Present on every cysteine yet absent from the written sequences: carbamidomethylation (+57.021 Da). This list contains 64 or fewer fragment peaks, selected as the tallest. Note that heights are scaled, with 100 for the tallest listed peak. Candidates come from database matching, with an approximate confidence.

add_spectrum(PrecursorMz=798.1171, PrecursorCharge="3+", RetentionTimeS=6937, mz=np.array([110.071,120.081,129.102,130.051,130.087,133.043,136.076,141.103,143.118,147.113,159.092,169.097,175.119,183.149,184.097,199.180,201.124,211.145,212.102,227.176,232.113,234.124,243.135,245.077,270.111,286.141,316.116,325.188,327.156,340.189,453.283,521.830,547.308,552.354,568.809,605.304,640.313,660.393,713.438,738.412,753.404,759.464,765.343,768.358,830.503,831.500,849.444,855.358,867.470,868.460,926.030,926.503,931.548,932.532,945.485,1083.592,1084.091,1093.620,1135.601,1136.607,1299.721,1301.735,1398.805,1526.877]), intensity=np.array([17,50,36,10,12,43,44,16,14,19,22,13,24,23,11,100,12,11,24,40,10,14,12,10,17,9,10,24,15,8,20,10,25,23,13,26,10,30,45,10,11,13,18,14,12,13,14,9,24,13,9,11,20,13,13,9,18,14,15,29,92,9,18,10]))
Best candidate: IIEGEPNLKVPGN[+0.9840]VTAVLGETLK - 90%
Monoisotopic mass: 2391.3261 Da
Mass error: +1.4 ppm
Share of listed intensity explained: 45%
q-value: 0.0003
Protein match: Polymeric immunoglobulin receptor (PIGR, P01833)
Residues: 457-479
Measured neutral mass: 2391.329 Da
Residues whose order the peaks leave open: E3-E5, P6-L8, P11-V14, G19-L22
Ions assigned: y1-H2O (129.102); y1-NH3 (130.087); y1 (147.113); a2 (199.180); b2 (227.176); PGN[+0.9840] internal (270.111); EGE internal (316.116); PNL internal (325.188); PNLK internal (453.283); y5 (547.308); PNLKV internal (552.354); y6 (660.393); y7 (759.464); y8 (830.503); b8-NH3 (849.444); y18++ (926.030); y9 (931.548); y21++ (1083.592); y21++ 13C (1084.091); b10 (1093.620); y13 (1299.721); y14 (1398.805); y15 (1526.877)

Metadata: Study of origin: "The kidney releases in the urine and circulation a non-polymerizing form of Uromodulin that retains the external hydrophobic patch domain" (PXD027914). The sample under study is from Homo sapiens. Recorded for this sample: material: urine; method: Orbitrap Exploris 480, FAIMS 3 compensation voltages, 180 min gradient. Proteins were proteolysed with trypsin. Which fragmentation method? HCD.